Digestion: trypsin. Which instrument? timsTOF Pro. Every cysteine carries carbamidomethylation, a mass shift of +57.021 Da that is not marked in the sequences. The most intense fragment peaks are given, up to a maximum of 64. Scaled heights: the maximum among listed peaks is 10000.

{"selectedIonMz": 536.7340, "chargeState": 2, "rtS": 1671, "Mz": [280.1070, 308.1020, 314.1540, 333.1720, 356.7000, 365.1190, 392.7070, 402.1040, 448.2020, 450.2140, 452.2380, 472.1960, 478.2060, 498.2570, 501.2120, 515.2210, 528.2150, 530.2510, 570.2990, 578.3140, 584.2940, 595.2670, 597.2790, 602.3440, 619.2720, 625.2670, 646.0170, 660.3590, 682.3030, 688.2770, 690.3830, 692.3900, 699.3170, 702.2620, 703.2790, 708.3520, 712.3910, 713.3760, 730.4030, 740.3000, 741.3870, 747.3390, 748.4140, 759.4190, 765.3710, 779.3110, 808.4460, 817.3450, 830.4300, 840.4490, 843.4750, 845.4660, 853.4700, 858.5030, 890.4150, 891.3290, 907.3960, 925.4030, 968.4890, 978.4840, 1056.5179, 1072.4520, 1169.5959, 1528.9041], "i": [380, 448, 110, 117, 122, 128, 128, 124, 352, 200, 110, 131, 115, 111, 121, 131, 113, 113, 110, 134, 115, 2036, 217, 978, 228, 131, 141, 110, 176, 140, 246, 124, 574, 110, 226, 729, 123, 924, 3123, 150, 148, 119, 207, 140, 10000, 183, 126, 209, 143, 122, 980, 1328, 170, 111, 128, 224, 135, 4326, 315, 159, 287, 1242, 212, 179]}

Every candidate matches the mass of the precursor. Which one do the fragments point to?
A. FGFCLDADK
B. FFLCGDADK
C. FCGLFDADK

It's C: FCGLFDADK.

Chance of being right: 99%
Ions assigned: 333.1720 = y3+, 448.2020 = y4+, 595.2670 = y5+, 708.3520 = y6+, 765.3710 = y7+, 925.4030 = y8+, 308.1020 = b2+, 365.1190 = b3+, 478.2060 = b4+, 625.2670 = b5+, 740.3000 = b6+, 907.3960 = y8-H2O+, 280.1070 = a2+, 450.2140 = a4+, 597.2790 = a5+, 528.2150 = p-NH3++